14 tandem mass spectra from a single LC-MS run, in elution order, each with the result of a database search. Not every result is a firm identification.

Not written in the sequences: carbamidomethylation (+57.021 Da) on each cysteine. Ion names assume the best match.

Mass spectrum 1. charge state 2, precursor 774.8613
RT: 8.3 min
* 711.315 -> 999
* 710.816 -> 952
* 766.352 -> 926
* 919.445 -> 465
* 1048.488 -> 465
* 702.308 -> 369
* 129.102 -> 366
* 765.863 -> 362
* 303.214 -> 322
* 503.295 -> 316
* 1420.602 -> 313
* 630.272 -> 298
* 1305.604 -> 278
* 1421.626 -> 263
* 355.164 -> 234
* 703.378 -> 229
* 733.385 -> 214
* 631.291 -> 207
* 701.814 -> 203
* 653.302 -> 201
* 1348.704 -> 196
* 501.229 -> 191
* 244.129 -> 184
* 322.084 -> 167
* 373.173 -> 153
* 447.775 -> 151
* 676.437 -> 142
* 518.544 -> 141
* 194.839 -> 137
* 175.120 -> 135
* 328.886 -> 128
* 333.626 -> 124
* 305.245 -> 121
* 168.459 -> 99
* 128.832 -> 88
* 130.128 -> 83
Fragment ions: y1-H2O at 129.102, b2 at 244.129, y2 at 303.214, b3-H2O at 355.164, b3 at 373.173, b4 at 501.229, y4 at 503.295, b5 at 630.272, y11^2 at 653.302, b12^2 at 701.814, y12-NH3^2 at 702.308, y12^2 at 710.816, y12^2+i at 711.315, y6 at 733.385, prec-H2O^2 at 765.863, prec-NH3^2 at 766.352, y8 at 919.445, y9 at 1048.488, y11 at 1305.604, y12 at 1420.602
Putative peptide: KDEQEGETEAERK (confidence 99%)

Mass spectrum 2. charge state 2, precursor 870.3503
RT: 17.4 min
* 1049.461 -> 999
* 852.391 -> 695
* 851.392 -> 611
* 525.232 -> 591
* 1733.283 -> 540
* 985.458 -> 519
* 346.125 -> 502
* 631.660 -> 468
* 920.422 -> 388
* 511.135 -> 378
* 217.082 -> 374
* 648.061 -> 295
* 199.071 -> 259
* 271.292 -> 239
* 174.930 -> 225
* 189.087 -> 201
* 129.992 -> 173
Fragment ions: a2 at 189.087, b2-H2O at 199.071, b2 at 217.082, b3 at 346.125, y9^2 at 525.232, y9-CH4SO at 985.458, y9 at 1049.461
Putative peptide: SEESEEPM[+15.9949]ETDQNAK (confidence 60%); else another sequence or form (confidence 40%)

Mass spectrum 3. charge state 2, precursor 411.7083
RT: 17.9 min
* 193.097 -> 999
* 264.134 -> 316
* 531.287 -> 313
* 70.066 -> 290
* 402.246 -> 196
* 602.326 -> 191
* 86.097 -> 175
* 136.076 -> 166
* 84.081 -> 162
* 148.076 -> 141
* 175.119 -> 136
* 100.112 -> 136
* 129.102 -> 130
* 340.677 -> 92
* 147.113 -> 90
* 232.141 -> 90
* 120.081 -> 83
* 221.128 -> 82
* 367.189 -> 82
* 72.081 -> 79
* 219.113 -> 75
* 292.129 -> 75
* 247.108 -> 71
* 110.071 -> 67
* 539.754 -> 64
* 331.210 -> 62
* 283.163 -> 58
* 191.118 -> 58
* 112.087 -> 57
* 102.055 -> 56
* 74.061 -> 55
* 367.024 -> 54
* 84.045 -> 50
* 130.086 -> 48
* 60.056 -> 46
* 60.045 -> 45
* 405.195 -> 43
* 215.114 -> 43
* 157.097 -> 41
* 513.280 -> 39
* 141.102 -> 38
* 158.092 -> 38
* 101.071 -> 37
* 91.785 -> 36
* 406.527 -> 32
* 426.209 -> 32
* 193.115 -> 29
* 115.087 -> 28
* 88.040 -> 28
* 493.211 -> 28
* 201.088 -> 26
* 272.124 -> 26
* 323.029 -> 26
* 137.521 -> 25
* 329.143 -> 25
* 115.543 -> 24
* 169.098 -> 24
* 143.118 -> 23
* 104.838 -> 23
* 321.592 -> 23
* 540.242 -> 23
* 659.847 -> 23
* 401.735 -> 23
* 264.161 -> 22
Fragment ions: -
Putative peptide: unknown

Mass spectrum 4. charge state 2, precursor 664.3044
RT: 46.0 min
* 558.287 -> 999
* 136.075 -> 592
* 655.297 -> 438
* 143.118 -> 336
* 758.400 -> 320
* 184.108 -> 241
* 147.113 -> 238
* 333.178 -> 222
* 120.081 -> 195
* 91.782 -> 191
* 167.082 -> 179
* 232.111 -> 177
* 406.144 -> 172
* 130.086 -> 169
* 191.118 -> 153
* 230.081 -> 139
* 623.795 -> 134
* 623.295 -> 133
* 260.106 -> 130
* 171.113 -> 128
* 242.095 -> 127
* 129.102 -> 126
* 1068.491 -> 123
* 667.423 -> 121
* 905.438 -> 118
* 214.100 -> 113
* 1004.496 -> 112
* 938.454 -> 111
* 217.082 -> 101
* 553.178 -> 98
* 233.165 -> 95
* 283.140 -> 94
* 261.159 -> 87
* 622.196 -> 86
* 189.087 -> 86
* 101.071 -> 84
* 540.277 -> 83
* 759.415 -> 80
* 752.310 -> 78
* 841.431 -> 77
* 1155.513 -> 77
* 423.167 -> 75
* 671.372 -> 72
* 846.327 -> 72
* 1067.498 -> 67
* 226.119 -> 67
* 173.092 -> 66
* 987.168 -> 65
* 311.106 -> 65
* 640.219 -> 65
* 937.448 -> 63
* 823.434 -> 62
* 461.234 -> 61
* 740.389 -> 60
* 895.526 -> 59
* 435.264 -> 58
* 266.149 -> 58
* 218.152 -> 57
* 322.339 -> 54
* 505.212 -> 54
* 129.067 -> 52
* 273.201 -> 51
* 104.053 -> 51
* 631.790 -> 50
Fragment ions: a1 at 101.071, imm M at 104.053, y1-H2O at 129.102, y1-NH3 at 130.086, imm Y at 136.075, y1 at 147.113, PQ internal at 226.119, a2 at 232.111, b2-H2O at 242.095, b2 at 260.106, PQG internal at 283.140, YM[+15.9949] internal at 311.106, y3 at 333.178, b3-NH3 at 406.144, b3 at 423.167, y4 at 461.234, y5-H2O at 540.277, b4-NH3 at 553.178, y5 at 558.287, prec-H2O^2 at 655.297, y6 at 671.372, y7-H2O at 740.389, b6-H2O at 752.310, y7 at 758.400, y8 at 905.438, y9-CH4SO at 1004.496
Putative peptide: QMYM[+15.9949]SLPQGEK (confidence 99%)

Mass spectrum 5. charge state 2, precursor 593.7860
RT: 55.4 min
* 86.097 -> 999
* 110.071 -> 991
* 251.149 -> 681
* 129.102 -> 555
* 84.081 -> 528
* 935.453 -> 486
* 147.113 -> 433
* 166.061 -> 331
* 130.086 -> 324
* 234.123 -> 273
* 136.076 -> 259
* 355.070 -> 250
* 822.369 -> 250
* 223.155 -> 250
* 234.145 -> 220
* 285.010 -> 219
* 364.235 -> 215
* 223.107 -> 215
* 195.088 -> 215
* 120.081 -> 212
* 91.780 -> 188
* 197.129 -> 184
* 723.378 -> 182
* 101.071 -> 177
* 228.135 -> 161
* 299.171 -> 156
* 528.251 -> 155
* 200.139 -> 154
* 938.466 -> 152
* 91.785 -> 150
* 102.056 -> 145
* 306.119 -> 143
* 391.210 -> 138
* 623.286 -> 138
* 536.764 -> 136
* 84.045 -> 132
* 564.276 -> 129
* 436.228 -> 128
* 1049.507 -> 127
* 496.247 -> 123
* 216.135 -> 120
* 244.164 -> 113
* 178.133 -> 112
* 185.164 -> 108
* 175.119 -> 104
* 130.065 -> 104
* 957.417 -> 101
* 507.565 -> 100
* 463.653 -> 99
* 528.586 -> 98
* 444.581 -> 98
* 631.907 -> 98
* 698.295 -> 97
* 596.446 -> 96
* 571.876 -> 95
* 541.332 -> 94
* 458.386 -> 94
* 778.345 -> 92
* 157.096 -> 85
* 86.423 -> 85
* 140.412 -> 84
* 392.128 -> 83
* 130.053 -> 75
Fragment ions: imm E-H2O at 84.045, imm K-NH3 at 84.081, imm L/I at 86.097, imm E at 102.056, imm H at 110.071, y1-H2O at 129.102, y1-NH3 at 130.086, y1 at 147.113, b2 at 195.088, y2-H2O at 216.135, y2 at 234.145, b3-H2O at 306.119, y5 at 564.276, b5 at 623.286, y9 at 1049.507
Putative peptide: HGELWCAVSK (confidence 75%); else another sequence or form (confidence 25%)

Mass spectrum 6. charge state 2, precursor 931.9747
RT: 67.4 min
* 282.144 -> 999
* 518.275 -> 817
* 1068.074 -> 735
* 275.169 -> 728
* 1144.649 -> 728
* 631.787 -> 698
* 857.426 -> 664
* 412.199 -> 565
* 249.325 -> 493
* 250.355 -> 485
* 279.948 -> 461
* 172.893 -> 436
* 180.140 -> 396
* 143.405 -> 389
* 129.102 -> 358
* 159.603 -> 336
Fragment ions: -
Putative peptide: not identified

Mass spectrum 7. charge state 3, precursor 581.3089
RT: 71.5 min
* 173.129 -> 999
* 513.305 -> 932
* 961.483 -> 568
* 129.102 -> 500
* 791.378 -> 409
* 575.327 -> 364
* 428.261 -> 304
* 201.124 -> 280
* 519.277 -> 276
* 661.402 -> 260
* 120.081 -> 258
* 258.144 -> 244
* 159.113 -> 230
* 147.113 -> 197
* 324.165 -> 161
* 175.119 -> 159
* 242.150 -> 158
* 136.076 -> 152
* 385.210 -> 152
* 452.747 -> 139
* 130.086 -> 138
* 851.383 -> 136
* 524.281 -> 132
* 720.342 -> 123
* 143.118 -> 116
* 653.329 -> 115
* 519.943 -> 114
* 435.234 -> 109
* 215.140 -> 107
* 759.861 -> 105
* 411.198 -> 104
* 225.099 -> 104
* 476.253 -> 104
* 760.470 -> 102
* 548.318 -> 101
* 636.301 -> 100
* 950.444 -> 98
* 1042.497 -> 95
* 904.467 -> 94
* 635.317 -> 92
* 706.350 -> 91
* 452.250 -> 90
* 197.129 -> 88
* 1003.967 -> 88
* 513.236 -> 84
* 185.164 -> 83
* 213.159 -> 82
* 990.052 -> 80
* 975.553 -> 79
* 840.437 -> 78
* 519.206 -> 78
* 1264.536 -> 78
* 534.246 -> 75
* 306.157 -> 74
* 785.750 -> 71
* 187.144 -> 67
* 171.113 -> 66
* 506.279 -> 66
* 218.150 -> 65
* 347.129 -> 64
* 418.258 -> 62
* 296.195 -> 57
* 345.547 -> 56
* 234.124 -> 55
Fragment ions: imm F at 120.081, y1-H2O at 129.102, y1-NH3 at 130.086, y1 at 147.113, a2 at 159.113, y2-NH3 at 201.124, y2 at 218.150, b3-H2O at 306.157, b3 at 324.165, b4 at 411.198, y8^2 at 452.250, y5 at 513.305, y14^3 at 519.277, b5 at 524.281
Putative peptide: SVHSLISDFKDPPTAK (confidence 90%)

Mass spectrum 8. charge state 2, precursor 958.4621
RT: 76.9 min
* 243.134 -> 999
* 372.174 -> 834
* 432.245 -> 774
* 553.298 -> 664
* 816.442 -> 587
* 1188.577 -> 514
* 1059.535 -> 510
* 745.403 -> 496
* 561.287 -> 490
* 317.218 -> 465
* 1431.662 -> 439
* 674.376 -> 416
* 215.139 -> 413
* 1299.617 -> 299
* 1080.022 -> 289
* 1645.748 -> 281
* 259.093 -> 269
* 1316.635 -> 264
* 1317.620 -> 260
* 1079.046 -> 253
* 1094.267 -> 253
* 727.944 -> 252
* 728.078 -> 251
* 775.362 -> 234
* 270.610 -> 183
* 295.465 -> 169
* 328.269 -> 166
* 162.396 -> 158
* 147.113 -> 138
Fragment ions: -
Putative peptide: none found

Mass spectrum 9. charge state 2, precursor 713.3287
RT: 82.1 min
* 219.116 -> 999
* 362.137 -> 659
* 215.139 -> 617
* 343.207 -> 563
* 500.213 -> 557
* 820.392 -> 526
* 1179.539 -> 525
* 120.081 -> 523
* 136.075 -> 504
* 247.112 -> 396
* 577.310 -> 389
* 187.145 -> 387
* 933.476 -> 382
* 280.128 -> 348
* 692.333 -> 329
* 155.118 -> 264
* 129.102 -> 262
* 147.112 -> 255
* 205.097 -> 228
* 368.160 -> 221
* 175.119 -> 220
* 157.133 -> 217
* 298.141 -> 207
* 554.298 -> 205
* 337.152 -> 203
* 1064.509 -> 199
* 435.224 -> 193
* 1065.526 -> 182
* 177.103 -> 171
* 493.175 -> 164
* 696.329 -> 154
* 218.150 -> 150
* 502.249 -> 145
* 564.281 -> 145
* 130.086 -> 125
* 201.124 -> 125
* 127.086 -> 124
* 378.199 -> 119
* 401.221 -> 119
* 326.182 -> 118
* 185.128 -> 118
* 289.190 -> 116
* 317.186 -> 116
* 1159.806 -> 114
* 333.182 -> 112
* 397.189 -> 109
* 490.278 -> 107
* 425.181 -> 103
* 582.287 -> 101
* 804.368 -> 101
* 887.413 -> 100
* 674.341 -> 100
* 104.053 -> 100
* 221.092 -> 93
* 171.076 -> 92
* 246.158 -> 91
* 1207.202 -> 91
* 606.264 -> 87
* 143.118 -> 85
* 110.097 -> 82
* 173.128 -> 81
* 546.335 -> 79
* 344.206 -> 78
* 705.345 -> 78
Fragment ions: imm M at 104.053, imm F at 120.081, y1 at 175.119, a2 at 219.116, y2 at 246.158, b2 at 247.112, b3-CH4SO at 298.141, y3-NH3 at 326.182, y3 at 343.207, b3 at 362.137, y4 at 490.278, b4 at 493.175, y5 at 577.310, b5 at 606.264, y6 at 692.333, y7 at 820.392, y8 at 933.476, y9 at 1064.509, y10 at 1179.539
Putative peptide: M[+15.9949]VDMLQDSFPAR (confidence 99%)

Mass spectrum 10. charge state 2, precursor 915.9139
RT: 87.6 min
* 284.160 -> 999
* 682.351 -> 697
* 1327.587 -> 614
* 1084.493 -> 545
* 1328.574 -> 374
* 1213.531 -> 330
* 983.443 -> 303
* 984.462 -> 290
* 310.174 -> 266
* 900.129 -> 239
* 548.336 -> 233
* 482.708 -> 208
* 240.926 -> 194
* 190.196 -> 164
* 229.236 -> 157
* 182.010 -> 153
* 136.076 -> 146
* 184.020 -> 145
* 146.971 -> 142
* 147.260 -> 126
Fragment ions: -
Putative peptide: no confident match

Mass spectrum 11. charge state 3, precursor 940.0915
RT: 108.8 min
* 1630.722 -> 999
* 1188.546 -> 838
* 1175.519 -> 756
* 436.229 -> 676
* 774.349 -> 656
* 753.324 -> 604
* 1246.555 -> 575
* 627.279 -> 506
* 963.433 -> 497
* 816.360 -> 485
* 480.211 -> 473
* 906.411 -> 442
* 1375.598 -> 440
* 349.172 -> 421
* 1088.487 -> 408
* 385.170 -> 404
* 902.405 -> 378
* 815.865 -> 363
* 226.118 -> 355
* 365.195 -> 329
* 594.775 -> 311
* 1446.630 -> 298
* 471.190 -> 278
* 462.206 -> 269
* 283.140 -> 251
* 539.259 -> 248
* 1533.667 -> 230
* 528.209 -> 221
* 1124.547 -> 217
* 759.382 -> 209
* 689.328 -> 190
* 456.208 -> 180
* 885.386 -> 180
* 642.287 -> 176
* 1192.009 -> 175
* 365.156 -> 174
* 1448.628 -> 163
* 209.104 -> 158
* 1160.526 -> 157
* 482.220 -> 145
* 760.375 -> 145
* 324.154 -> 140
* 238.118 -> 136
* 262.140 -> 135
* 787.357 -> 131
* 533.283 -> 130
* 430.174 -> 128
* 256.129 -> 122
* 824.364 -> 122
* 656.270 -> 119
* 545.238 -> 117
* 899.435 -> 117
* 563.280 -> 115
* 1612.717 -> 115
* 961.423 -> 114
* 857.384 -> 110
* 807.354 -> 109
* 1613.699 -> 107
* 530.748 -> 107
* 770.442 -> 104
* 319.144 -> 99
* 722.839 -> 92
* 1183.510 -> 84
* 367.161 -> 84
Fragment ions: HA internal at 209.104, PQ internal at 226.118, PSA-H2O internal at 238.118, PSA internal at 256.129, y2 at 262.140, GPQ internal at 283.140, PPE internal at 324.154, y3 at 349.172, b3 at 365.195, PSAE internal at 385.170, M[+15.9949]GPQ internal at 430.174, b4 at 436.229, PSAEA internal at 456.208, y4-H2O at 462.206, PPEM[+15.9949] internal at 471.190, y4 at 480.211, b9^2 at 482.220, PPEM[+15.9949]G internal at 528.209, b10^2 at 530.748, b5 at 533.283, b11^2 at 594.775, y5 at 627.279, PEM[+15.9949]GPQ internal at 656.270, b7 at 759.382, y6 at 774.349, y14-NH3^2 at 807.354, y14^2 at 815.865, y14^2+i at 816.360, b17-NH3^2 at 857.384, y7-NH3 at 885.386, b9-CH4SO at 899.435, y7 at 902.405, b8 at 906.411, b9 at 963.433, y8 at 1088.487, b11-CH4SO at 1124.547, y9 at 1175.519, y21-NH3^2 at 1183.510, b11 at 1188.546, y21^2 at 1192.009, y10 at 1246.555, y11 at 1375.598, y12 at 1446.630, y13 at 1533.667, y14-H2O at 1612.717, y14-NH3 at 1613.699, y14 at 1630.722
Putative peptide: VQHAPPEM[+15.9949]GPQPSAEASWQFFMSDK (confidence 90%)

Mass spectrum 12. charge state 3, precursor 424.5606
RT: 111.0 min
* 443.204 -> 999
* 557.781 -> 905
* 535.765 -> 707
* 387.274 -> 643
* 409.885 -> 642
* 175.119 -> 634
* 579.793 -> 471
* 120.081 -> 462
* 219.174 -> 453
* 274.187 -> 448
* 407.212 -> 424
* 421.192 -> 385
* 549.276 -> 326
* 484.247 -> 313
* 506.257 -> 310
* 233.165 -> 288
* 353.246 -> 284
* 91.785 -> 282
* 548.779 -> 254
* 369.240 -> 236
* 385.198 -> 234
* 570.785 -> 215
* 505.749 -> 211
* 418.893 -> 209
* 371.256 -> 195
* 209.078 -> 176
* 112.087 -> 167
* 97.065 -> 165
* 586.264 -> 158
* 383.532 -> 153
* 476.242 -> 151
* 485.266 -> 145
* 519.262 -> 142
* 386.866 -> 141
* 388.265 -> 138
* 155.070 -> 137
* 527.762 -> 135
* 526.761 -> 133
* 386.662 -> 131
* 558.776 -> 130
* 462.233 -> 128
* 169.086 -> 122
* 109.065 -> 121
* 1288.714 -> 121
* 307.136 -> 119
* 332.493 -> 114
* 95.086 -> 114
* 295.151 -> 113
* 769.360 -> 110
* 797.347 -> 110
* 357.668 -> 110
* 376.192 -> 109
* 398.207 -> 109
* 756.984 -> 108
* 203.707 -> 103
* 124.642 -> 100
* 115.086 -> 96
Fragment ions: -
Putative peptide: unidentified

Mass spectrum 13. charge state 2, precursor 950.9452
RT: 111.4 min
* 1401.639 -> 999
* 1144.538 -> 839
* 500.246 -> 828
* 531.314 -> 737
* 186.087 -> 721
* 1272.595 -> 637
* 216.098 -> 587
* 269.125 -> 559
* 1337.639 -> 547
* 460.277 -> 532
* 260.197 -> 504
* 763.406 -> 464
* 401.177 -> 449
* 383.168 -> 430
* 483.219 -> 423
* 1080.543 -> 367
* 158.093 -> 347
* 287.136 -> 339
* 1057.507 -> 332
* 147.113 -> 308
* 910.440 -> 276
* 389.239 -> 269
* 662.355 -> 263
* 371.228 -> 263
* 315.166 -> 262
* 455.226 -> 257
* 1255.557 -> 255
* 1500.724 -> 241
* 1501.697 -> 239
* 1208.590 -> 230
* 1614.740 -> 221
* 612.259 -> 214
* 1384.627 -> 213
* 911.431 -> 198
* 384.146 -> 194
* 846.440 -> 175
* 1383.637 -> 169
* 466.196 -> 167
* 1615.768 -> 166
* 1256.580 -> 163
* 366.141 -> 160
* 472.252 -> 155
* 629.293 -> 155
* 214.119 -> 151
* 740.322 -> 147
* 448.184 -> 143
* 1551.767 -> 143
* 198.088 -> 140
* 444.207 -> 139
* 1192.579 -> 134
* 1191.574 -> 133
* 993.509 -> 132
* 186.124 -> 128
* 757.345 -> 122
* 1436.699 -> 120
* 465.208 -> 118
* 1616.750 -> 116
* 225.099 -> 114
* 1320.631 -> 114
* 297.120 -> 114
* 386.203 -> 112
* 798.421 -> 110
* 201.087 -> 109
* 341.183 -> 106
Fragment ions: y1 at 147.113, a2 at 158.093, b2 at 186.087, NV-CO internal at 186.124, TN-H2O internal at 198.088, AE internal at 201.087, NV internal at 214.119, TN internal at 216.098, y2 at 260.197, b3-H2O at 269.125, b3 at 287.136, TNV internal at 315.166, y3-H2O at 371.228, b4-H2O at 383.168, ATNV internal at 386.203, y3 at 389.239, b4 at 401.177, TNVE internal at 444.207, y4 at 460.277, a5 at 472.252, b5-NH3 at 483.219, b5 at 500.246, y5 at 531.314, b6-NH3 at 612.259, b6 at 629.293, y6 at 662.355, b7-NH3 at 740.322, b7 at 757.345, y7 at 763.406, y8-CH4SO at 846.440, y8 at 910.440, y9-CH4SO at 993.509, y9 at 1057.507, y10-CH4SO at 1080.543, y10 at 1144.538, y11-CH4SO at 1208.590, y11-NH3 at 1255.557, y11 at 1272.595, y12-CH4SO at 1337.639, y12-H2O at 1383.637, y12-NH3 at 1384.627, y12 at 1401.639, y14 at 1614.740
Putative peptide: NATNVEQSFM[+15.9949]TMAAEIK (confidence 99%)

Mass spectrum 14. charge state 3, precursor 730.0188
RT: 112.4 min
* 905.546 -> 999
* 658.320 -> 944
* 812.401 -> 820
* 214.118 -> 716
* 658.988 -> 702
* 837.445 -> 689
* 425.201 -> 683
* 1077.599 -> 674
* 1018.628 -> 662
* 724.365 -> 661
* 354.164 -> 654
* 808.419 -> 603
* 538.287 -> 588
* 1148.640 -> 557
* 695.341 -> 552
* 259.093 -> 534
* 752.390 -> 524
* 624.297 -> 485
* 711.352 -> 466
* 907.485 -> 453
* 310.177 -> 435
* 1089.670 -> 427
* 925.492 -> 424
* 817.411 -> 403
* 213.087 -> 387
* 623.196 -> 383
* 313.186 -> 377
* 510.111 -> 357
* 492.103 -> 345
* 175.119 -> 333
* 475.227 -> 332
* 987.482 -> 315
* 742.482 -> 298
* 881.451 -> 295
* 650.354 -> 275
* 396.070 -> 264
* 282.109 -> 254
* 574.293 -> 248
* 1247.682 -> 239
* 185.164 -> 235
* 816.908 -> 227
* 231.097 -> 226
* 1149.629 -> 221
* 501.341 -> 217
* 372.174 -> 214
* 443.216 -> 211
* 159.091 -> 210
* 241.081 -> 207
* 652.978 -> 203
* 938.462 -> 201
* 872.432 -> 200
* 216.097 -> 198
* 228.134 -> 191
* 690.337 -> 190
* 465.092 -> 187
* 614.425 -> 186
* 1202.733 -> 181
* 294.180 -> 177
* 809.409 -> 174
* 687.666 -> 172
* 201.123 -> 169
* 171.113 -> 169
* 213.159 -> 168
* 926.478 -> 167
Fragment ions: y1 at 175.119, b3 at 216.097, y4 at 475.227, y5 at 574.293, y17^3 at 658.320, y6 at 711.352, y13^2 at 752.390, y7 at 812.401, y14^2 at 816.908, y14^2+i at 817.411, y15-NH3^2 at 872.432, y8-H2O at 907.485, y8 at 925.492, y16^2 at 938.462
Putative peptide: AGSPDQEGFFNLLTHVQGDR (confidence 99%)

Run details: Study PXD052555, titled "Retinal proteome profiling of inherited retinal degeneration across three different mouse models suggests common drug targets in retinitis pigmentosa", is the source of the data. Species sampled: Mus musculus. Retinal proteomes of inherited retinal degeneration mouse models were compared with age- and sex-matched wild-type mice to find shared disease pathways and possible drug targets in retinitis pigmentosa. This set holds the rd10 cohort reared in darkness to postnatal day 28, then moved to cyclic light and sampled at postnatal day 38, with 6 rd10 and 6 wild-type retinas analysed by data-dependent acquisition. Sample conditions: material: retina; genotype: wild type; health: healthy; time: postnatal day 38; setting: dark rearing to postnatal day 28, then cyclic light rearing for 9 days; sex: female. The proteins were cleaved with trypsin. Spectra were recorded on Q Exactive using HCD fragmentation.